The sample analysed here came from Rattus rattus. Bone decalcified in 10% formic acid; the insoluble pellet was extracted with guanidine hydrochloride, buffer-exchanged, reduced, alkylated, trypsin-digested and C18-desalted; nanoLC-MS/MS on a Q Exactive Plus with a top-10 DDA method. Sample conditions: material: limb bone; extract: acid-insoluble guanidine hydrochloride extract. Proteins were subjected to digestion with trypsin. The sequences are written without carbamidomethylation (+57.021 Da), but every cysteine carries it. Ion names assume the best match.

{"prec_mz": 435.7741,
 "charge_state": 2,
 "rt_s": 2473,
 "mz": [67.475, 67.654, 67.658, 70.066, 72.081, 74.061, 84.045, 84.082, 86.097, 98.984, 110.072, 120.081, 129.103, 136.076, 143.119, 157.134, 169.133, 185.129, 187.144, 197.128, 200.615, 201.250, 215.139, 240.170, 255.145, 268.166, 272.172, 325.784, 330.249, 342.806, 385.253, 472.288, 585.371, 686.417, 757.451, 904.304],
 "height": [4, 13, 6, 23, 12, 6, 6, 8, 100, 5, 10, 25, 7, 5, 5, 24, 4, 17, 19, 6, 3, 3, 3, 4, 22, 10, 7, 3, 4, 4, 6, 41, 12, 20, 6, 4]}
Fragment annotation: 70.066 P immonium | 74.061 T immonium | 86.097 L/I immonium | 157.134 a2 | 185.129 b2 | 187.144 TI-CO internal | 197.128 TI-H2O internal | 215.139 TI internal | 255.145 y2-NH3 | 268.166 b3-H2O | 272.172 y2 | 385.253 y3 | 472.288 y4 | 585.371 y5 | 686.417 y6 | 757.451 y7
Proposed sequence: LATISLPR, very strong
Modifications: none
Molecular formula: C39H71N11O11
Error: +0.2 ppm
Protein: Myeloperoxidase (Mpo, A0A0G2K1A2)